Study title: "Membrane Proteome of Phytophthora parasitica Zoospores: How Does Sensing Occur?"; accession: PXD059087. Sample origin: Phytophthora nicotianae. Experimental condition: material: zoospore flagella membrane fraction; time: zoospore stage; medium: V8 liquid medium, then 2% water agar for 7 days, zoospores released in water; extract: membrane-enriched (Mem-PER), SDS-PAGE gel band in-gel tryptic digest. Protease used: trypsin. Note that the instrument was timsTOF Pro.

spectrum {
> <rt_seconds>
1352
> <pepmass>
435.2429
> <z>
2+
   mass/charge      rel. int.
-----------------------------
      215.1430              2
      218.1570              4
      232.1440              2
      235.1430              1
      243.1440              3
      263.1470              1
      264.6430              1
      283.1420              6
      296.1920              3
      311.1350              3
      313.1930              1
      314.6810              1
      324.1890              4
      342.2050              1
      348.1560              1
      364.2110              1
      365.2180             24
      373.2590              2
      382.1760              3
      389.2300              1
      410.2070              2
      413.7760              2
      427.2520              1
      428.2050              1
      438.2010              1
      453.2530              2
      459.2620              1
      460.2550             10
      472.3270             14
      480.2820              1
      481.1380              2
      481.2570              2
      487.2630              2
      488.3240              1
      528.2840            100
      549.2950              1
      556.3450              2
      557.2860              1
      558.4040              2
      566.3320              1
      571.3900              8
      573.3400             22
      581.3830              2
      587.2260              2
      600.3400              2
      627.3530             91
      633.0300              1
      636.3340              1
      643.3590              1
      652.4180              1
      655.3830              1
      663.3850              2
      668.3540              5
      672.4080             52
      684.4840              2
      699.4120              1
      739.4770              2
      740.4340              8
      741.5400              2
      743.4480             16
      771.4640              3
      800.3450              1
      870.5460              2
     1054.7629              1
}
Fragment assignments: y3 +FAK at 365.2180 | y4 +Y at 528.2840 | y4^2 at 264.6430 | y5 +V at 627.3530 | y6 +L at 740.4340 | b3 +ELV at 342.2050 | b3-H2O at 324.1890 | b4-H2O at 487.2630 | a2 at 215.1430 | int. YFA at 382.1760 | int. VYF at 410.2070
Best hit: ELVYFAK (very likely)
PTMs: none; Calculated mass: 868.4695 Da; Mass error: +2.1 ppm; Share of listed intensity explained: 53%; Bond coverage: 4 of 6; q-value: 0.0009; Organism: Phytophthora nicotianae; Residues whose order the peaks leave open: F5-K7